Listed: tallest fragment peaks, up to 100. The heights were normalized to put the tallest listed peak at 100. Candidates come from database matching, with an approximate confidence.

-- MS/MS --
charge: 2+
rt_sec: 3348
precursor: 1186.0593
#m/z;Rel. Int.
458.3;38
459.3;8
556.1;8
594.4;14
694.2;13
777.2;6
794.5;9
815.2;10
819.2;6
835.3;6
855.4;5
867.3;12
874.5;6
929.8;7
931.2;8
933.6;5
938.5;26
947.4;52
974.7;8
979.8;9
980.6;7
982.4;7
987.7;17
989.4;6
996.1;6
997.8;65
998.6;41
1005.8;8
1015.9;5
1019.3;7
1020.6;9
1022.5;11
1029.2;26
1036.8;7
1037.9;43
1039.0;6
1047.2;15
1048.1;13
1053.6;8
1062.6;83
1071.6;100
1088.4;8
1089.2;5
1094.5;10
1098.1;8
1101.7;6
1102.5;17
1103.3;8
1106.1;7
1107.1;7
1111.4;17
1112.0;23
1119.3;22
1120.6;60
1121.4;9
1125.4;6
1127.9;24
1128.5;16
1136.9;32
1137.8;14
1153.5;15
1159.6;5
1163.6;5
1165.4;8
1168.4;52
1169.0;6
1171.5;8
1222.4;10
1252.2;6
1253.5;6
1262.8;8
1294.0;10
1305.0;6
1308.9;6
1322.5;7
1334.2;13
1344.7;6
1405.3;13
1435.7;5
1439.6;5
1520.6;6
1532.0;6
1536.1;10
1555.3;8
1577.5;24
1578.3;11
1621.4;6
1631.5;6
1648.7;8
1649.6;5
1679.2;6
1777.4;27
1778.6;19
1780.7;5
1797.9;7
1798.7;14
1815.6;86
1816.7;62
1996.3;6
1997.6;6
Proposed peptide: KVFT(+79.97)PPPNSASQAGDAETLTFI
Chance of being right: 0.70
Alternative assignments: KVFTPPPNS(+79.97)ASQAGDAETLTFI (prob. 0.30)
From protein: Intraflagellar transport protein 46 homolog (Ift46, Q9DB07); Location: 280-301; Organism: Mus musculus; Precursor neutral mass: 2370.104 Da
Identified fragments (best match):
- 594.4: y5
- 794.5: y7 +AE
- 1165.4: y11
- 1815.6: y18
- 556.1: b4
- 1119.3: b10
- 1405.3: b13 +SQA
- 1577.5: b15 +GD
- 1648.7: b16 +A
- 1777.4: b17 +E
- 1120.6: b21²⁺
- 1019.3: y10-H2O
- 1798.7: y18-NH3
- 458.3: b4-H3PO4
- 1102.5: b10-NH3
- 1631.5: b16-NH3
- 1780.7: b18-H3PO4
- 947.4: b19-H3PO4²⁺
- 997.8: b20-H3PO4²⁺
- 1071.6: b21-H3PO4²⁺
- 819.2: a7
- 1136.9: p-H3PO4²⁺
- 459.3: b4-H3PO4+i
- 1103.3: b10-NH3+i
- 1578.3: b15+i
- 1649.6: b16+i
- 1778.6: b17+i
- 1816.7: y18+i

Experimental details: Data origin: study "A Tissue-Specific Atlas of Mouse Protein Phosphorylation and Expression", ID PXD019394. The sample comes from Mus musculus. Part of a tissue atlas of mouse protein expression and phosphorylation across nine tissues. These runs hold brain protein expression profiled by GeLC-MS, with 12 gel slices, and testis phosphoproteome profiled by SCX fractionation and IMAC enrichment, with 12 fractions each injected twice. Sample conditions: run type: fraction series; material: testis; extract: phosphopeptides, SCX-IMAC enrichment; fraction: 4. Peptides were produced with trypsin as the protease. Spectra were acquired by CID fragmentation; the instrument was LTQ Orbitrap. The fragment scans are low resolution (about ±0.5 m/z).